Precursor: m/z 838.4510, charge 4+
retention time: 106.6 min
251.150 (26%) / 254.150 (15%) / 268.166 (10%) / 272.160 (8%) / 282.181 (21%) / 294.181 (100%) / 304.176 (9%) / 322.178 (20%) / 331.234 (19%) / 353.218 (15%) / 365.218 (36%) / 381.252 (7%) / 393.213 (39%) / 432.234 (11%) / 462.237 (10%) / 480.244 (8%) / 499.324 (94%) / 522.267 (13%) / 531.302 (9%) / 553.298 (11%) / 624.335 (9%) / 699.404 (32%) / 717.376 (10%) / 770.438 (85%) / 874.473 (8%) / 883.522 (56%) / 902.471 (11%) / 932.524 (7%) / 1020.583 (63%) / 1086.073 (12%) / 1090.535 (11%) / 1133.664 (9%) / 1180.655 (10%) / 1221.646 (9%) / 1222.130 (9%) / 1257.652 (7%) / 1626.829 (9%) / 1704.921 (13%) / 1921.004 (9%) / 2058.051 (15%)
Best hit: EPLASEYGYFRPGLILFTYLHLAAEPALAK
Probability correct: 60%
Other candidates: something unlisted (40%)
Interpreted peaks: internal LH at 251.150 | internal LAS-H2O at 254.150 | internal PGL at 268.166 | internal LAS at 272.160 | internal PLA at 282.181 | internal FR at 304.176 | b3-H2O+ at 322.178 | y3+ at 331.234 | internal PALA at 353.218 | internal PGLI at 381.252 | b4-H2O+ at 393.213 | b5-H2O+ at 480.244 | y5+ at 499.324 | y7+ at 699.404 | y8+ at 770.438 | y9+ at 883.522 | y10+ at 1020.583 | y11+ at 1133.664

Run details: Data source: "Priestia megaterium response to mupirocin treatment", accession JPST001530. The sample derives from Priestia megaterium NBRC 15308 = ATCC 14581. Experimental condition: strain: NBRC 15308 (ATCC 14581). Digestion protease: trypsin. MS instrument: Q Exactive.